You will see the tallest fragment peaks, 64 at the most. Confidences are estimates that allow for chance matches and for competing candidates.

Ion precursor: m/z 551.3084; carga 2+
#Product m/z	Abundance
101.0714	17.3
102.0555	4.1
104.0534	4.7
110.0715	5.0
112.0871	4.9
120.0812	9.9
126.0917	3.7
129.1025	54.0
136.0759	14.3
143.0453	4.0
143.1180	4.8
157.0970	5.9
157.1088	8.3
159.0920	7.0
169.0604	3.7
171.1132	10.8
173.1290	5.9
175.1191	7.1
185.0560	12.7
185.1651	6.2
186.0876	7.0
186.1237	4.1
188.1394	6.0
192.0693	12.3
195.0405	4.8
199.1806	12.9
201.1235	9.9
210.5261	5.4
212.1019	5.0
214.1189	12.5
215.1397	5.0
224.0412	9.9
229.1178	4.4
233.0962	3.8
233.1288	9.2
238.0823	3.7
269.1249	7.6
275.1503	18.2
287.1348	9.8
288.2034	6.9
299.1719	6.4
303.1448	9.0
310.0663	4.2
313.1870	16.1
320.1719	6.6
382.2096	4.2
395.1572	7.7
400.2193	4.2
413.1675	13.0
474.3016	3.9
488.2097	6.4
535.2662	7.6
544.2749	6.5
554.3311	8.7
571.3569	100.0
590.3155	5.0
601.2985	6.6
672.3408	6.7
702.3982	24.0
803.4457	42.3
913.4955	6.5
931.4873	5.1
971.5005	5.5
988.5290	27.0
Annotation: none made
Potential peptides: unidentified

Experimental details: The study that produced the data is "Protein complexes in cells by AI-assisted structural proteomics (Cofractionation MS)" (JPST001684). The sample is from Bacillus subtilis subsp. subtilis str. 168. Sample conditions: strain: 168. Cleaved with trypsin. Source instrument: Q Exactive.